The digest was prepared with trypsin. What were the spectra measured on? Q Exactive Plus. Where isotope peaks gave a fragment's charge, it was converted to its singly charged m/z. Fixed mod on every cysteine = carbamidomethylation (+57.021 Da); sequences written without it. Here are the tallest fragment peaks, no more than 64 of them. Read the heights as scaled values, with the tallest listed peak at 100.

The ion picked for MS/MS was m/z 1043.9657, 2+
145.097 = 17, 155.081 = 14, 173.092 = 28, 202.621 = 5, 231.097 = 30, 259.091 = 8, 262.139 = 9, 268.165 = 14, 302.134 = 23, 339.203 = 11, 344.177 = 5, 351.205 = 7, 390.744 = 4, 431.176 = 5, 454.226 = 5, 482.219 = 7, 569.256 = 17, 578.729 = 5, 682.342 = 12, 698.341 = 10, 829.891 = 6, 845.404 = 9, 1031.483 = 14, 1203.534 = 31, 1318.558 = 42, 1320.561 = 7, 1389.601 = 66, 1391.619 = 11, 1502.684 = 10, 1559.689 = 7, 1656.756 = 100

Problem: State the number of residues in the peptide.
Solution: Peptide length = 19 residues.

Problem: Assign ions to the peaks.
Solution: 1656.756 y15+; 1389.601 y12+; 1318.558 y11+; 1203.534 y10+; 231.097 internal EE-CO; 173.092 b2+; 302.134 b3+; 569.256 y5+; 145.097 a2+; 155.081 b2-H2O+; 1031.483 y8+; 268.165 internal PGI; 682.342 y6+; 339.203 internal PGIA; 698.341 b7+; 1502.684 y13+; 262.139 y2+; 845.404 y7+; 259.091 internal EE; 482.219 y4+; 1559.689 y14+; 431.176 b4+; 454.226 internal PGIAN(+0.98)

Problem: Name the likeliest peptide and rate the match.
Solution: TAEEPGIAN(+0.98)GDWYLSGYDK [confident, 99%]

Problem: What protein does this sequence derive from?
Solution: Outer membrane receptor proteins, mostly Fe transport (SAMN05444388_103133, A0A1M5KNR4), residues 726 to 744.

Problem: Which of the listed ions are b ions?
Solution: b2, b3, b4 and b7.